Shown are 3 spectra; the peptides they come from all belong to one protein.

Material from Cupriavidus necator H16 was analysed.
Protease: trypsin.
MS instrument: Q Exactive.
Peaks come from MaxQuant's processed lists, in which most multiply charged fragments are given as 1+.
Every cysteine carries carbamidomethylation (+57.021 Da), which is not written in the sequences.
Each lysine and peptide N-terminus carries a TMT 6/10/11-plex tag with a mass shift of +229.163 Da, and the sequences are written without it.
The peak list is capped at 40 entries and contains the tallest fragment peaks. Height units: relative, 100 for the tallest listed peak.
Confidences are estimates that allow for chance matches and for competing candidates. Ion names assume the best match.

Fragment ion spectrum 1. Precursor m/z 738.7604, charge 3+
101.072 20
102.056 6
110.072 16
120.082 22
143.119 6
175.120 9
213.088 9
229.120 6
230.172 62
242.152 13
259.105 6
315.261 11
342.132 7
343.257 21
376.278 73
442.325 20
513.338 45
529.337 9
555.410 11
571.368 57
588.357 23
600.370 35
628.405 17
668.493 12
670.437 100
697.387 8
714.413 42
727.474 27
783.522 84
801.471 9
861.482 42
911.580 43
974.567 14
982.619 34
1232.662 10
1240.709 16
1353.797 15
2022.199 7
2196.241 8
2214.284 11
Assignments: 101.072 Imm-Q, 102.056 Imm-E, 110.072 Imm-H, 120.082 Imm-F, 229.120 int(VE), 230.172 whole tag, 242.152 int(LQ), 259.105 int(SGN), 315.261 a1, 343.257 b1, 376.278 y1, 442.325 b2, 513.338 y2, 571.368 b3, 600.370 y3, 670.437 b4, 697.387 y4-NH3, 714.413 y4, 783.522 b5, 861.482 y5, 911.580 b6, 974.567 y6, 982.619 b7, 1232.662 y9, 1240.709 b10, 1353.797 b11, 2214.284 prec
ID: IVEVLQASGNLFNSHK
Probability correct: 99%
Close rivals: none

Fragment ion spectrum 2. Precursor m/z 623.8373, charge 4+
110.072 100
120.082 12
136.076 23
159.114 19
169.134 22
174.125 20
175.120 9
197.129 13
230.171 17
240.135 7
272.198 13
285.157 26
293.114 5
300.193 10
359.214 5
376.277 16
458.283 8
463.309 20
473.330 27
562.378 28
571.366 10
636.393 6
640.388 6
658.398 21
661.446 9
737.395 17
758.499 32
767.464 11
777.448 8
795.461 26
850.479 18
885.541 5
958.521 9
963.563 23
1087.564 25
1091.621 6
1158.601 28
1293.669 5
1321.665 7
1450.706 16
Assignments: 110.072 Imm-H, 120.082 Imm-F, 136.076 Imm-Y, 169.134 int(PV-CO), 197.129 int(PV), 230.171 whole tag, 293.114 int(YE), 300.193 int(VLS), 359.214 b1, 376.277 y1, 458.283 b2, 463.309 y2, 562.378 y3, 571.366 b3, 640.388 b4-H2O, 658.398 b4, 661.446 y4, 758.499 y5, 767.464 a5, 777.448 b5-H2O, 795.461 b5, 958.521 b6, 1087.564 b7, 1158.601 b8, 1293.669 a9, 1321.665 b9, 1450.706 b10
ID: EVLSHYEAYEFHPVVSK
Probability correct: 99%
Close rivals: none

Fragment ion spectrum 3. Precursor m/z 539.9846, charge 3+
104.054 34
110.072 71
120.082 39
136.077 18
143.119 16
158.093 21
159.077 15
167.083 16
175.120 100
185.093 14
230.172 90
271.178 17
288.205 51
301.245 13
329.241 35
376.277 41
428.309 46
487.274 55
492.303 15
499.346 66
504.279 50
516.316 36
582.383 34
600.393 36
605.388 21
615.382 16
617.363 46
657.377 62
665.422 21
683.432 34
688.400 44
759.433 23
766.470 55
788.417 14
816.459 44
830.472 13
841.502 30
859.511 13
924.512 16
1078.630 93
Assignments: 158.093 y1-NH3, 159.077 int(TG), 175.120 y1, 230.172 whole tag, 271.178 y2-NH3, 288.205 y2, 301.245 a1, 329.241 b1, 428.309 b2, 499.346 b3, 504.279 y4, 582.383 b4-H2O, 600.393 b4, 617.363 y5, 683.432 b5-H2O, 688.400 y6, 759.433 y7, 816.459 y8, 841.502 b7-H2O, 859.511 b7
ID: VVATTTGAALSEIR
Probability correct: 99%
Close rivals: none

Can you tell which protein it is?
Isoleucine--tRNA ligase (ileS, Q0K7A0).

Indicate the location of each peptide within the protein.
VVATTTGAALSEIR (299-312), IVEVLQASGNLFNSHK (398-413), EVLSHYEAYEFHPVVSK (733-749).

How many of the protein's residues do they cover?
47 of 964 amino acid residues (5%).